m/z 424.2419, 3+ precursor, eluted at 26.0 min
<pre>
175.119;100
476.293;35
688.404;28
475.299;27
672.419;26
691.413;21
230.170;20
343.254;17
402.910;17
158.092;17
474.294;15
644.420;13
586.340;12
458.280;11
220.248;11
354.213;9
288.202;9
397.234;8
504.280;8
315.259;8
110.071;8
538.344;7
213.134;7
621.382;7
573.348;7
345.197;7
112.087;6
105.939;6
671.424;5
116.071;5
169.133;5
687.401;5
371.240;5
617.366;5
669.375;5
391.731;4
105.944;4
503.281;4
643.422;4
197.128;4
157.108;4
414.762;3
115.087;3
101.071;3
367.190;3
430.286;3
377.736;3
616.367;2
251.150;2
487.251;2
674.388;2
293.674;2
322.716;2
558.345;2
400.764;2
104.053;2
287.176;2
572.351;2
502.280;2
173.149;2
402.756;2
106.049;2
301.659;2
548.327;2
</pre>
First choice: (tmt)-DLQM(ox)IHLR [0.99]
PTMs: a TMT 6/10/11-plex tag on the N-terminus and oxidation on M4; Mass error: -2.2 ppm; Explained intensity: 43%; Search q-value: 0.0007; From protein: NADH-quinone oxidoreductase subunit C (DQK91_08935, A0A6P1ZKU9); Location: 51-58; Observed mass: 1269.704 Da; Order taken from the database: none
Fragment ions: 101.07 = immonium Q; 104.05 = immonium M; 110.07 = immonium H; 112.09 = immonium R-17; 157.11 = y1-18; 158.09 = y1-17; 175.12 = y1; 213.13 = y3^2; 230.17 = intact tag; 288.20 = y2; 345.20 = b1; 402.91 = precursor-64^3; 430.29 = a2; 458.28 = b2; 538.34 = y4; 558.35 = a3; 586.34 = b3; 621.38 = y5-64; 669.38 = b4-64

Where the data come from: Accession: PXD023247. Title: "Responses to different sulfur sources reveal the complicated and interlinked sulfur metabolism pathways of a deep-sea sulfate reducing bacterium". Organism of origin: Oceanidesulfovibrio marinus. Recorded for this sample: run type: fraction series; strain: CS1; material: cells. The protein sample was treated with trypsin for digestion. Note that the data were acquired on Q Exactive Plus with HCD fragmentation.